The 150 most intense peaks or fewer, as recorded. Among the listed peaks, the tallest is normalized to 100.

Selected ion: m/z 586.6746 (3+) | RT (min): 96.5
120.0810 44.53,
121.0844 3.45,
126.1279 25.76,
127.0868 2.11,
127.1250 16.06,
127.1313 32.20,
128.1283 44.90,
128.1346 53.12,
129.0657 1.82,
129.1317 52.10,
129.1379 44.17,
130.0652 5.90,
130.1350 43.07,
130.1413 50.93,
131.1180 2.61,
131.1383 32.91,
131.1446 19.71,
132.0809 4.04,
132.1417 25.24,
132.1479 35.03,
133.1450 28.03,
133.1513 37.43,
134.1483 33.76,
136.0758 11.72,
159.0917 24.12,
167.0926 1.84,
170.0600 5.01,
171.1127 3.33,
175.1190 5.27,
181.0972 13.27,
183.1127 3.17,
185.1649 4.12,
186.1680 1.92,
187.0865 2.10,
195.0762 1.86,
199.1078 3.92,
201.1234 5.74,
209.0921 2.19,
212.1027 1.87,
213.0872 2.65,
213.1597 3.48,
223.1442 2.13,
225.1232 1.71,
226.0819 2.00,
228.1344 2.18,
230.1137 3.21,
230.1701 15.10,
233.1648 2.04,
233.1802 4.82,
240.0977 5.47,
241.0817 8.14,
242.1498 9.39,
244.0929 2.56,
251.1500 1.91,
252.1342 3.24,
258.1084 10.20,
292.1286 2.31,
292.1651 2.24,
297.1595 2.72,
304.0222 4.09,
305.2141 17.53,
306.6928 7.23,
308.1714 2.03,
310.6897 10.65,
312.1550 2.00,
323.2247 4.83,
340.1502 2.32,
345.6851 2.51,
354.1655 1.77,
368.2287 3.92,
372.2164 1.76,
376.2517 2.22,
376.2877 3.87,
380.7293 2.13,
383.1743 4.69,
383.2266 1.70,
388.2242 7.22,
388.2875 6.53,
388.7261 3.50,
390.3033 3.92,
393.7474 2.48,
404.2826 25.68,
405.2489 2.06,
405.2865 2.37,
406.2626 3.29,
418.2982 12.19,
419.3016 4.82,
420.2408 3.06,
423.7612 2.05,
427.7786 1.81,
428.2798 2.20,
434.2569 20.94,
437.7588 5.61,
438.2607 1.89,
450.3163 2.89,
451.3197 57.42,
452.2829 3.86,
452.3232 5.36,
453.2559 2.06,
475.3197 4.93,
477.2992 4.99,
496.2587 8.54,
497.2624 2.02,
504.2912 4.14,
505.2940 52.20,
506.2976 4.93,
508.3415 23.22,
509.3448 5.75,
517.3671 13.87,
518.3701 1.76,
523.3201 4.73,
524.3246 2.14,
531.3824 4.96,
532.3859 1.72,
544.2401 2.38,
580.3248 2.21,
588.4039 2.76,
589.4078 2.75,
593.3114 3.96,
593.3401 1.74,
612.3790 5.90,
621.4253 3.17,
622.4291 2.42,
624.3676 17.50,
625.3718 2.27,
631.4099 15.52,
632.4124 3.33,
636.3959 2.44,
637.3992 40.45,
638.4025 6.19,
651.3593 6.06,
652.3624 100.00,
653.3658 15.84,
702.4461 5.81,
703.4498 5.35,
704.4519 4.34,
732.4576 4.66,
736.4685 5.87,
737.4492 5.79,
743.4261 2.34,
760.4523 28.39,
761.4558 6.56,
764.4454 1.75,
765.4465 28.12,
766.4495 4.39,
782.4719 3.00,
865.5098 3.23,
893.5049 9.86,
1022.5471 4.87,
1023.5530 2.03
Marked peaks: {"451.3197": "y1 +K[TMTpro]", "637.3992": "y2 +W", "736.4685": "y3 +V", "865.5098": "y4 +E", "434.2569": "b1 +[TMTpro]-E", "505.2940": "b2 +A", "652.3624": "b3 +F", "765.4465": "b4 +L", "893.5049": "b5 +Q", "1022.5471": "b6 +E", "310.6897": "y2-NH3++", "406.2626": "a1", "477.2992": "a2", "624.3676": "a3", "737.4492": "a4", "230.1137": "internal QE-CO", "240.0977": "internal QE-H2O", "242.1498": "internal LQ", "258.1084": "internal QE", "120.0810": "imm. F", "159.0917": "imm. W", "305.2141": "tag ion", "126.1279": "reporter ion", "127.1250": "reporter ion", "127.1313": "reporter ion", "128.1283": "reporter ion", "128.1346": "reporter ion", "129.1317": "reporter ion", "129.1379": "reporter ion", "130.1350": "reporter ion", "130.1413": "reporter ion", "131.1383": "reporter ion", "131.1446": "reporter ion", "132.1417": "reporter ion", "132.1479": "reporter ion", "133.1450": "reporter ion", "133.1513": "reporter ion", "134.1483": "reporter ion", "121.0844": "imm. F 13C", "452.3232": "y1 13C", "506.2976": "b2 13C", "625.3718": "a3 13C", "638.4025": "y2 13C", "653.3658": "b3 13C", "766.4495": "b4 13C", "1023.5530": "b6 13C"}
ID: [TMTpro]-EAFLQEVWK[TMTpro] (prob. 99%)
Modifications: a TMTpro tag on the N-terminus and a TMTpro tag on K9
Theoretical neutral mass: 1757.0009 Da
Precursor mass error: +0.6 ppm
Share of listed intensity explained: 70%
Bonds covered: 8 of 8
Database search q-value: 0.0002
Neutral mass: 1757.002 Da
Order taken from the database: none

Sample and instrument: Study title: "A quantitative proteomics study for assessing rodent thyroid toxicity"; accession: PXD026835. The sample was prepared from Rattus norvegicus. Sample conditions: strain: Wistar (RjHan:WI), male; material: liver; fraction: 1. The protease used was trypsin. Precursors were fragmented using HCD; instrument: Q Exactive HF.